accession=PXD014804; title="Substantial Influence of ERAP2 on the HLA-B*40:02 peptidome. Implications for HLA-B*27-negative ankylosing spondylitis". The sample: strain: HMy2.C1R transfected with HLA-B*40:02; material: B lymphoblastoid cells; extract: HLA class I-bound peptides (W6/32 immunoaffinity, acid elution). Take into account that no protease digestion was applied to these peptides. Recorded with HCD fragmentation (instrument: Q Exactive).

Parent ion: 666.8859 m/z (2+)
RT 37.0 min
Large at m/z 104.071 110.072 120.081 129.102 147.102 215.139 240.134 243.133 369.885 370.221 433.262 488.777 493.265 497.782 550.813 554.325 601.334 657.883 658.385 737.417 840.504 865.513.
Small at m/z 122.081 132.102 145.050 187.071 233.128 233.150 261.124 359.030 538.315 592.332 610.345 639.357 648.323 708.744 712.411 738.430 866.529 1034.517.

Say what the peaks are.
y1 at 132.102, y2 at 233.150, y4 at 493.265, y9++ at 538.315, b6 at 712.411, b7 at 840.504, b9++ at 550.813, b10++ at 601.334, y2-H2O at 215.139, b2-H2O at 240.134, b10-H2O++ at 592.332, precursor-H2O++ at 657.883, precursor-H2O++ 13C at 658.385

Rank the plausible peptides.
KEGRQIKPYTL [99%]

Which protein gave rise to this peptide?
Proteasome subunit beta type-3 (PSMB3, P49720), residues 77 to 87.

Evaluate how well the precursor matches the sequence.
Calc. m/z 666.8853, error +0.8 ppm.